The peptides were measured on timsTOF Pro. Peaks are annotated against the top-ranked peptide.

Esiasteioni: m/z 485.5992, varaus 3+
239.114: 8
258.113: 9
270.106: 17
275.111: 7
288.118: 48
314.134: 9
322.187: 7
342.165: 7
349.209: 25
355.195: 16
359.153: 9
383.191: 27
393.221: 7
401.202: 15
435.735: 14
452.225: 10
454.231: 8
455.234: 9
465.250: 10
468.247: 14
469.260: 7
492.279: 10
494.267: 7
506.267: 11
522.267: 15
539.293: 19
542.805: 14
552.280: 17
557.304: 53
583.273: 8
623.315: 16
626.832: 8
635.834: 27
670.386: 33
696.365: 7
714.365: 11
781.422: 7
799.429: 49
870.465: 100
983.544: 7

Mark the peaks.
349.209	y3+
557.304	y5+
670.386	y6+
799.429	y7+
870.465	y8+
435.735	y8++
983.544	y9+
492.279	y9++
542.805	y10++
635.834	y12++
539.293	y5-H2O+
781.422	y7-H2O+
626.832	y12-H2O++
454.231	b5-H2O+
239.114	int. HT
270.106	int. GET-H2O
288.118	int. GET
322.187	int. IAH
401.202	int. IGET

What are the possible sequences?
AIGETIAEIAHTTK - very strong, 99%

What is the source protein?
Seed biotin-containing protein SBP65 (SBP65, Q41060, Pisum sativum), residues 497 to 510 (shared; other genes: 2).

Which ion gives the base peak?
The signal at m/z 870.465 is annotated y8+: the last 8 residues (AEIAHTTK), charge 1+.

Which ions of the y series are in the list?
y3, y5, y6, y7, y8, y9, y10 and y12.

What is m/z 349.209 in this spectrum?
The signal at m/z 349.209 corresponds to y3+, namely the last 3 residues (TTK), charge 1+.